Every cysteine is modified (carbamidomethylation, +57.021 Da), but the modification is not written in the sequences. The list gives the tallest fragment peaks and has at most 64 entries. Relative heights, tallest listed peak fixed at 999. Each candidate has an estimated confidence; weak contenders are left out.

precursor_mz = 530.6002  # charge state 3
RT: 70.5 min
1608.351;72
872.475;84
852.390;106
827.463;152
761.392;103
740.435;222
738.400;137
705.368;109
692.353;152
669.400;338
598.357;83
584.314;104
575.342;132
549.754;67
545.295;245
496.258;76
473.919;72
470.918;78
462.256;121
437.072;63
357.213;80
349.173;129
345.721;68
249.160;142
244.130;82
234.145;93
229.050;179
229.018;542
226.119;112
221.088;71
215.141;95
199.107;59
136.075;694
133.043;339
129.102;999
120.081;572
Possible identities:
1. KTVTDFCYLLDKS: 99%
Mods: only the fixed ones | Theoretical neutral mass: 1588.7807 Da | Error: -1.2 ppm | Intensity explained: 41% | Cleavages seen: 7 of 12 | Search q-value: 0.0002 | Source protein: Protein SCAI (SCAI, Q8N9R8) | Protein's organism: Homo sapiens | Residues the ladder does not order: K1-D5, K12-S13
Fragment ions:
- 120.08: immonium F
- 133.04: immonium C(cam)
- 136.08: immonium Y
- 234.15: y2
- 349.17: y3
- 357.21: int LDK
- 462.26: y4
- 545.30: b5
- 575.34: y5
- 692.35: b6
- 738.40: y6
- 852.39: b7

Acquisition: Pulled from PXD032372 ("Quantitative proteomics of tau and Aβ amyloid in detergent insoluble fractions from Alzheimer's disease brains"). The sample is from Homo sapiens. Digestion of the proteins employed Lys-N. How were the spectra acquired? On Orbitrap Eclipse, using HCD.